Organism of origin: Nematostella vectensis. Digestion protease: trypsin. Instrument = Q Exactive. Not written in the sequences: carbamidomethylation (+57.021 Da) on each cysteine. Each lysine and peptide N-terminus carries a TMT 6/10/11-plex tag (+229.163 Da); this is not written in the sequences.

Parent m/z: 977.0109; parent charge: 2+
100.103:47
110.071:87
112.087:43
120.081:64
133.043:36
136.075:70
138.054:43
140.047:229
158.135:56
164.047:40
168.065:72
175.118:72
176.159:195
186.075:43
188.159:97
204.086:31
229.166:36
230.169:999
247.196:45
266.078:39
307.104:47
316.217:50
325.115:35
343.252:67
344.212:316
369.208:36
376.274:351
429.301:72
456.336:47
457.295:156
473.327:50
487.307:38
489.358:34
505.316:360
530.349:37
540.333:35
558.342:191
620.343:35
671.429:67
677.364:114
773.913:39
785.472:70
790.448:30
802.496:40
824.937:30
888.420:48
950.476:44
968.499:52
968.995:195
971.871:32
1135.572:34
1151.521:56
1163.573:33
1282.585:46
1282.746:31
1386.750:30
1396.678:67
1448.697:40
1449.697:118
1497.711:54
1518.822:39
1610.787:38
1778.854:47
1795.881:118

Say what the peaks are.
| m/z | ion |
|---|---|
| 133.043 | immonium C(cam) |
| 230.169 | whole tag |
| 316.217 | a1 |
| 344.212 | b1 |
| 376.274 | y1 |
| 429.301 | a2 |
| 457.295 | b2 |
| 487.307 | y2-H2O |
| 505.316 | y2 |
| 530.349 | a3 |
| 540.333 | b3-H2O |
| 558.342 | b3 |
| 620.343 | y3 |
| 671.429 | b4 |
| 677.364 | y4 |
| 785.472 | b5 |
| 790.448 | y5 |
| 950.476 | y6 |
| 968.499 | precursor-NH3(2+) |
| 1135.572 | a7 |
| 1151.521 | y7-NH3 |
| 1163.573 | b7 |
| 1282.585 | y8 |
| 1448.697 | b10 |

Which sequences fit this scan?
NLTLNW(+31.99)CLGDEK
Confidence: 90%

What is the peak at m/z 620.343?
m/z 620.343 is due to y3, that is, the last 3 residues (DEK), charge 1+.

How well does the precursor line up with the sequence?
The error is -0.3 ppm relative to the theoretical m/z of 977.0112.

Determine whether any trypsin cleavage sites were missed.
There are none.